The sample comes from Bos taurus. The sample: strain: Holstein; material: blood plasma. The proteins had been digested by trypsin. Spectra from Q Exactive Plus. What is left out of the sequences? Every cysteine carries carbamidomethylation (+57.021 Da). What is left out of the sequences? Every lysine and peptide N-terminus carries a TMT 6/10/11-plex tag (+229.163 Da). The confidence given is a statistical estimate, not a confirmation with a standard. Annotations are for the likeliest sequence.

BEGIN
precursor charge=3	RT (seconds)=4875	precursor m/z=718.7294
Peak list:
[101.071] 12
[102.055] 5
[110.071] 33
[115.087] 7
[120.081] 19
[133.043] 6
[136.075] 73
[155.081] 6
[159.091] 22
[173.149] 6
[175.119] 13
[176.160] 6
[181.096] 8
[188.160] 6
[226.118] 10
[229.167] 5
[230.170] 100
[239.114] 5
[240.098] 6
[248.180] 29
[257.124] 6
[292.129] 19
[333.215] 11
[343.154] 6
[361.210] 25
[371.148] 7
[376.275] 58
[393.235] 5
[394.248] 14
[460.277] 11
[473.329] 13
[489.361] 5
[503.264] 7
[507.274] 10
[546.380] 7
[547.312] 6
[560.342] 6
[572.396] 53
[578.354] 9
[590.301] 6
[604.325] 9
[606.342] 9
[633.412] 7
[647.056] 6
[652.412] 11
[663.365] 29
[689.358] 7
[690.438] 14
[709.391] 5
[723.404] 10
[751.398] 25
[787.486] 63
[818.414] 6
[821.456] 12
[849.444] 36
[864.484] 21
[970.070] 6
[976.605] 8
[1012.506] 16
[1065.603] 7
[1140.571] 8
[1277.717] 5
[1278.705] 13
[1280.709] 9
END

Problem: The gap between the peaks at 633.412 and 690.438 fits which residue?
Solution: The two peaks differ by 57.026; this matches glycine (G), residue mass 57.021.

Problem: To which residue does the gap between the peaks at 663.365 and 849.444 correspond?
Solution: The two peaks differ by 186.079; this matches tryptophan (W), residue mass 186.079.

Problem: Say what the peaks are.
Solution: 376.275 is y1+, 489.361 is y2+, 546.380 is y3+, 633.412 is y4+, 690.438 is y5+, 787.486 is y6+, 394.248 is y6++, 393.235 is b1+, 663.365 is b4+, 849.444 is b5+, 1012.506 is b6+, 1140.571 is b7+, 101.071 is imm Q, 136.075 is imm Y, 159.091 is imm W, 230.170 is tag ion

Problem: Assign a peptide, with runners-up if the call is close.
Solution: YGVNWYQQVPGSGLK (0.99)

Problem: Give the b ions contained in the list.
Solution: b1, b4, b5, b6 and b7.

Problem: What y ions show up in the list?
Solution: y1, y2, y3, y4, y5 and y6.

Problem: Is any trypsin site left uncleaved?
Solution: It has none.

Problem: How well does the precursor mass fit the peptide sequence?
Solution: The calculated value is m/z 718.7298, and the resulting error is -0.5 ppm.